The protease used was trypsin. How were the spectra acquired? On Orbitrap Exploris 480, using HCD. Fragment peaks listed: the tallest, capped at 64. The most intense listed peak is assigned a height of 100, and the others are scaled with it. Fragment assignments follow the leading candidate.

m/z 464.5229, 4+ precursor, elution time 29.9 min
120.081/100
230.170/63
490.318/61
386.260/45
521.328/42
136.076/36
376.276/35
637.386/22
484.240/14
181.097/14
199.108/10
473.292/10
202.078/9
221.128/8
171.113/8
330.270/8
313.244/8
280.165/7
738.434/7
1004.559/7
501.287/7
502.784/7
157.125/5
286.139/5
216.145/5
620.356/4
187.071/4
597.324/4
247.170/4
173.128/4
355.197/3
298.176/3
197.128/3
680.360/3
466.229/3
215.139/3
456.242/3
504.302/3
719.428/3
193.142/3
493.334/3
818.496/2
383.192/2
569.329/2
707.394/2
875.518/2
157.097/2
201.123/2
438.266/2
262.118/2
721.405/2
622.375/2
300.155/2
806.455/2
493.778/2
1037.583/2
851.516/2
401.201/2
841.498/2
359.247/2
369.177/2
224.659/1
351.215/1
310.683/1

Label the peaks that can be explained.
- y1, 376.28
- y2, 490.32
- y3, 637.39
- y4, 738.43
- y5, 851.52
- y7, 1037.58
- b2, 521.33
- b4, 719.43
- b5, 818.50
- b6, 875.52
- b6^2, 438.27
- b7, 1004.56
- b7^2, 502.78
- y1-NH3, 359.25
- y2-NH3, 473.29
- y3-NH3, 620.36
- y3-NH3^2, 310.68
- y4-NH3, 721.41
- b2-NH3, 504.30
- b4-H2O^2, 351.22
- b7-H2O^2, 493.78
- a2, 493.33
- int. VG, 157.10
- int. PT-CO, 171.11
- int. TV-CO, 173.13
- int. PT-H2O, 181.10
- int. GE, 187.07
- int. IT-H2O, 197.13
- int. PT, 199.11
- int. TV, 201.12
- int. IT, 215.14
- int. FN, 262.12
- int. PTV-H2O, 280.17
- int. VGE, 286.14
- int. PTV, 298.18
- int. GEI, 300.16
- int. PTVG, 355.20
- int. GEIT, 401.20
- int. PTVGE, 484.24
- int. PTVGEI, 597.32
- imm. F, 120.08
- imm. Y, 136.08
- tag ion, 230.17

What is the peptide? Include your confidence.
YK(tmt)PTVGEITFNK(tmt)
Match confidence: 99%

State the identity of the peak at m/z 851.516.
m/z 851.516 corresponds to y5, i.e. the last 5 residues (ITFNK), charge 1+.